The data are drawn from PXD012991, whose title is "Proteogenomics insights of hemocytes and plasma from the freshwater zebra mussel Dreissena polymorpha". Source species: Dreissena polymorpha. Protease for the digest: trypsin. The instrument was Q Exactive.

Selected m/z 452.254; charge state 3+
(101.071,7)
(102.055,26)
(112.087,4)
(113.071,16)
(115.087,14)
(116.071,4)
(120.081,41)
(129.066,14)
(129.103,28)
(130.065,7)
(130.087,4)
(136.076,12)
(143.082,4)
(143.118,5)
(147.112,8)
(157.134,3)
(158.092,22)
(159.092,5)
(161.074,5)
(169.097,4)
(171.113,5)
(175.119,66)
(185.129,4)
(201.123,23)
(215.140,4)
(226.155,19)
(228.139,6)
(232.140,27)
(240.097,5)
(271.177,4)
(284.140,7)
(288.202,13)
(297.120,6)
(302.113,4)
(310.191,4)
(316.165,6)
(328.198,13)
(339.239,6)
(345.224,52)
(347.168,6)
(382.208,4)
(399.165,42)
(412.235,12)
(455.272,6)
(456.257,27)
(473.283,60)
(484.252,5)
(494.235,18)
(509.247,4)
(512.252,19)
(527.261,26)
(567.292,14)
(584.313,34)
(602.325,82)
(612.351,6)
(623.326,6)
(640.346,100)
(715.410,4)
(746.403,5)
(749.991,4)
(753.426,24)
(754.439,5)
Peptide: KPWDLIEQGLR
P(correct): 99%
Calculated mass: 1353.7405 Da; Bonds covered: 9 of 10; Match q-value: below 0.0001
Peaks accounted for: 640.346: b5, 602.325: y5, 175.119: y1, 473.283: y4, 345.224: y3, 399.165: int PWD, 584.313: y5-H2O, 456.257: y4-NH3, 527.261: b4, 102.055: Imm-E, 753.426: b6, 158.092: y1-NH3, 512.252: int PWDL, 226.155: b2, 328.198: y3-NH3, 288.202: y2, 412.235: b3, 101.071: Imm-Q, 284.140: int PW, 612.351: a5, 455.272: y4-H2O, 159.092: Imm-W, 143.118: int GL-CO, 171.113: int GL, 509.247: b4-H2O, 302.113: int WD, 715.410: y6, 112.087: Imm-R-NH3, 271.177: y2-NH3